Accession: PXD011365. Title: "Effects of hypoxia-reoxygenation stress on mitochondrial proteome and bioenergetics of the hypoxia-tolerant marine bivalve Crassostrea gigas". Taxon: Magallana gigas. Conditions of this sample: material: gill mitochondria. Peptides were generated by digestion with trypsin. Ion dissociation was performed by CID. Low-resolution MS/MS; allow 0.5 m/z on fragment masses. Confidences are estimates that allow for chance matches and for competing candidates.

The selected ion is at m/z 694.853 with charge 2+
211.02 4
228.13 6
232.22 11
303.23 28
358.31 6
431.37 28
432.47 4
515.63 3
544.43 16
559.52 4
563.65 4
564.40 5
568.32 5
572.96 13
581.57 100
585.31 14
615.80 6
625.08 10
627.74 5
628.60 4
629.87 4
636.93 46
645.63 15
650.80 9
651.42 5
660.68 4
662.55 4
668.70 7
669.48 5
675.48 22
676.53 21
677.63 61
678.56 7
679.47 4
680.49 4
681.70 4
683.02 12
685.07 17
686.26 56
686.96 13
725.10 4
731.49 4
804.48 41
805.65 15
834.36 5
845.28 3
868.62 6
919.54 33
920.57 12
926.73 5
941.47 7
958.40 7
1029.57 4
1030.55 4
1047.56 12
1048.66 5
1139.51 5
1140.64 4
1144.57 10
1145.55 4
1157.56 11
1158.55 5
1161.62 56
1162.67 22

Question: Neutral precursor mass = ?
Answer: Subtract 1.00728 from the m/z and multiply the result by 2: 1387.691 Da.

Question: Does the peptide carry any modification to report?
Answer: No modification to report.

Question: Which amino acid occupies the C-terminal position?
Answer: Arginine, R.

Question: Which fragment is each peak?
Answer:
232.22,y2 +GR
303.23,y3 +A
431.37,y4 +K
544.43,y5 +L
675.48,y6 +M
804.48,y7 +E
919.54,y8 +D
1047.56,y9 +Q
1161.62,y10 +N
581.57,y10^2
645.63,y11^2 +Q
228.13,b2 +VQ
585.31,b5 +NQD
845.28,b7 +EM
958.40,b8 +L
1157.56,b10 +KA
1029.57,y9-H2O
1144.57,y10-NH3
568.32,b5-NH3
941.47,b8-NH3
1139.51,b10-H2O
686.26,parent-H2O^2
432.47,y4 isotope
805.65,y7 isotope
920.57,y8 isotope
1048.66,y9 isotope
1145.55,y10-NH3 isotope
1158.55,b10 isotope
1162.67,y10 isotope

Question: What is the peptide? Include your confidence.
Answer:
- VQNQDEMLKAGR [99%]

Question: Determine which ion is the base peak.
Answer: Ion: y10^2. m/z: 581.57. Corresponds to the last 10 residues (NQDEMLKAGR), charge 2+.